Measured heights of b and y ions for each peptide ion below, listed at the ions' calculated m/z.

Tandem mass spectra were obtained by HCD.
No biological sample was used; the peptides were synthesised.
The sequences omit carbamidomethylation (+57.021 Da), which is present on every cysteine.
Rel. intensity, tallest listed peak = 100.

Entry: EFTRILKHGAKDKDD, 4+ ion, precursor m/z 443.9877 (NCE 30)
mz=134.045 | h=100 | id=y1
mz=231.113 | h=40 | id=y6+++
mz=249.072 | h=23 | id=y2
mz=250.121 | h=10 | id=y7+++
mz=295.807 | h=10 | id=y8+++
mz=443.207 | h=89 | id=y8++
mz=465.928 | h=37 | id=y12+++
mz=466.261 | h=32 | id=b12+++
mz=492.194 | h=38 | id=y4
mz=499.611 | h=77 | id=y13+++
mz=507.254 | h=49 | id=y9++
mz=508.960 | h=10 | id=b13+++
mz=547.302 | h=32 | id=b14+++
mz=548.634 | h=51 | id=y14+++
mz=563.796 | h=16 | id=y10++
mz=620.338 | h=12 | id=y11++
mz=748.347 | h=27 | id=y7
mz=885.406 | h=13 | id=y8

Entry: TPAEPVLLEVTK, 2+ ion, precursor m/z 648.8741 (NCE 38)
mz=147.113 | h=95 | id=y1
mz=199.108 | h=100 | id=b2
mz=248.160 | h=41 | id=y2
mz=270.145 | h=83 | id=b3
mz=347.229 | h=22 | id=y3
mz=399.187 | h=37 | id=b4
mz=476.271 | h=29 | id=y4
mz=589.356 | h=16 | id=y5
mz=595.309 | h=8 | id=b6
mz=598.350 | h=10 | id=y11++
mz=702.440 | h=35 | id=y6
mz=801.508 | h=11 | id=y7
mz=898.561 | h=80 | id=y8
mz=1027.603 | h=11 | id=y9
mz=1098.641 | h=19 | id=y10

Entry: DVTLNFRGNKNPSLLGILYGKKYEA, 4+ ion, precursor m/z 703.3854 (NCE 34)
mz=215.103 | h=100 | id=b2
mz=219.098 | h=10 | id=y2
mz=316.150 | h=68 | id=b3
mz=348.190 | h=6 | id=y6++
mz=382.161 | h=7 | id=y3
mz=429.721 | h=35 | id=y7++
mz=452.238 | h=8 | id=b8++
mz=486.263 | h=45 | id=y8++
mz=510.256 | h=36 | id=y4
mz=517.964 | h=14 | id=y14+++
mz=557.306 | h=13 | id=b15+++
mz=571.316 | h=18 | id=y10++
mz=576.313 | h=15 | id=b16+++
mz=627.858 | h=17 | id=y11++
mz=630.328 | h=49 | id=b11++
mz=638.351 | h=17 | id=y5
mz=684.400 | h=12 | id=y12++
mz=695.372 | h=68 | id=y6
mz=722.371 | h=8 | id=b13++
mz=727.916 | h=8 | id=y13++
mz=776.443 | h=51 | id=y14++
mz=794.769 | h=19 | id=y21+++
mz=832.464 | h=45 | id=y22+++
mz=833.464 | h=31 | id=y15++
mz=846.447 | h=20 | id=b7
mz=858.436 | h=80 | id=y7
mz=863.965 | h=29 | id=b16++
mz=866.146 | h=61 | id=y23+++
mz=920.507 | h=17 | id=b17++
mz=971.520 | h=46 | id=y8
mz=1017.511 | h=14 | id=b9
mz=1141.625 | h=34 | id=y10

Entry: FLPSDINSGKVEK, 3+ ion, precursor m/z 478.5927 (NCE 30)
mz=147.113 | h=9 | id=y1
mz=261.160 | h=16 | id=b2
mz=276.155 | h=6 | id=y2
mz=324.190 | h=1 | id=y6++
mz=375.224 | h=6 | id=y3
mz=381.211 | h=2 | id=y7++
mz=437.753 | h=4 | id=y8++
mz=495.267 | h=6 | id=y9++
mz=503.319 | h=2 | id=y4
mz=530.277 | h=3 | id=b10++
mz=538.783 | h=21 | id=y10++
mz=560.340 | h=6 | id=y5
mz=587.309 | h=100 | id=y11++
mz=643.851 | h=2 | id=y12++
mz=647.372 | h=9 | id=y6
mz=761.415 | h=23 | id=y7
mz=874.499 | h=7 | id=y8
mz=931.452 | h=1 | id=b9
mz=989.526 | h=13 | id=y9
mz=1059.547 | h=1 | id=b10
mz=1076.558 | h=17 | id=y10

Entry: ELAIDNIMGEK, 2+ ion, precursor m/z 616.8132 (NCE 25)
mz=147.113 | h=14 | id=y1
mz=243.134 | h=38 | id=b2
mz=314.171 | h=22 | id=b3
mz=333.177 | h=16 | id=y3
mz=427.255 | h=3 | id=b4
mz=460.231 | h=9 | id=y8++
mz=464.217 | h=12 | id=y4
mz=495.750 | h=8 | id=y9++
mz=552.292 | h=4 | id=y10++
mz=577.301 | h=7 | id=y5
mz=656.325 | h=1 | id=b6
mz=691.344 | h=20 | id=y6
mz=806.371 | h=100 | id=y7
mz=900.450 | h=6 | id=b8
mz=919.455 | h=42 | id=y8
mz=957.471 | h=6 | id=b9
mz=990.492 | h=61 | id=y9